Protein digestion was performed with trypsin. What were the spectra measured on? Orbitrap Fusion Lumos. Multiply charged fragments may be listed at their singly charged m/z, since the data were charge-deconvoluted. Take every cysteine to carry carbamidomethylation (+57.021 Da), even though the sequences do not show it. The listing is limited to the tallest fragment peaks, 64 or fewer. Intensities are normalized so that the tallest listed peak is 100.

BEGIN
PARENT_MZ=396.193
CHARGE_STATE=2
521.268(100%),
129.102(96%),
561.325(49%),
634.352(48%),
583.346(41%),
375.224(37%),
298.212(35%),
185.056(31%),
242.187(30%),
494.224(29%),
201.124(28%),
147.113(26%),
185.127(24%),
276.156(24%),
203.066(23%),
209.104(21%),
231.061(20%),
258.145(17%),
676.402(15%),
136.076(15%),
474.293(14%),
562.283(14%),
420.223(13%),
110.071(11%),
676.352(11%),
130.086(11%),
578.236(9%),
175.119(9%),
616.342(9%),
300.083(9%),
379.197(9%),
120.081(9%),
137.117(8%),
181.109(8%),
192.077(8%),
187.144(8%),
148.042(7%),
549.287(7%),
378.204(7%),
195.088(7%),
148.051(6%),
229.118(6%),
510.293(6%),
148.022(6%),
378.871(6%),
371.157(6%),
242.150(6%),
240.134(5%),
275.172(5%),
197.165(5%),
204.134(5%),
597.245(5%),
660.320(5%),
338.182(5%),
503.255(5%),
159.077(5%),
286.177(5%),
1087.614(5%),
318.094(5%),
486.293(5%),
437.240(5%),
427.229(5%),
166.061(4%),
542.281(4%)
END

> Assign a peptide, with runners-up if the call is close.
DDSVVEK, probability 0.99

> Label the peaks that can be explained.
129.102 y(1)-H2O
561.325 y(5)
375.224 y(3)
147.113 y(1)
276.156 y(2)
203.066 a(2)
231.061 b(2)
258.145 y(2)-H2O
474.293 y(4)
676.352 y(6)
130.086 y(1)-NH3
300.083 b(3)-H2O
286.177 internal-SVV
318.094 b(3)

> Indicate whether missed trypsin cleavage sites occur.
No site was missed.

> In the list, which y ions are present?
y1, y2, y3, y4, y5 and y6.